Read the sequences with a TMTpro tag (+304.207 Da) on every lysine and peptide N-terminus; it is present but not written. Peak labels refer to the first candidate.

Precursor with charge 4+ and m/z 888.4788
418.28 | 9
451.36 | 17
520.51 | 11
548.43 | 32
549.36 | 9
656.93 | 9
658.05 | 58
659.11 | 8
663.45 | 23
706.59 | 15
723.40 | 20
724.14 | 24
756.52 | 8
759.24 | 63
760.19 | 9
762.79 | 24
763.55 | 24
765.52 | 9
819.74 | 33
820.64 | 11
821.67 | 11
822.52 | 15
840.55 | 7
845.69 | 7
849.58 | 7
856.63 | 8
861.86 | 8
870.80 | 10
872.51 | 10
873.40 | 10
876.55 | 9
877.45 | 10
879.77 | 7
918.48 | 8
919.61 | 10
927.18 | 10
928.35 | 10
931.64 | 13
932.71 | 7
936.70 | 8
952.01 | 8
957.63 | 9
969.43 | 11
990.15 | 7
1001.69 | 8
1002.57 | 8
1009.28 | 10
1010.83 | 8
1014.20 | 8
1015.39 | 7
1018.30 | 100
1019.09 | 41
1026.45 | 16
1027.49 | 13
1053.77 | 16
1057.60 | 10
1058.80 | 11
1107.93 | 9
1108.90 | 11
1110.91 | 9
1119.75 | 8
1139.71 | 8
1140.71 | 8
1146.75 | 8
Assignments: 418.28: b1, 451.36: y1, 548.43: y2, 549.36: y2+i, 658.05: b10²⁺, 663.45: y3, 756.52: b5, 759.24: b12²⁺, 849.58: y5, 918.48: y6-H2O, 936.70: y6, 1001.69: b17-H2O²⁺, 1010.83: b17²⁺, 1018.30: y17²⁺, 1053.77: y18²⁺, 1058.80: b18-H2O²⁺
Assignment: LPAAVSTLQEMAPGTTFNPVIGDSSVDPK
Match confidence: 0.99
Not ruled out: nothing close
Error: -0.7 ppm
Bond coverage: 11 of 28
Protein match: 2-oxoadipate dehydrogenase complex component E1 (DHTKD1, Q96HY7)
Taxon: Homo sapiens
Precursor neutral mass: 3549.886 Da
Order not shown by the fragments: P2-V5, S6-E10, P13-F17, N18-D23, S25-V26

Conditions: Organism(s): Homo sapiens. The sample: strain: HEK293T; material: cultured cells; extract: AHA-labelled newly synthesized proteins, streptavidin enrichment. Digestion enzyme: trypsin. Precursors were fragmented using CID; instrument: Orbitrap Fusion Lumos. MS2 resolution: low (0.5 m/z tolerance).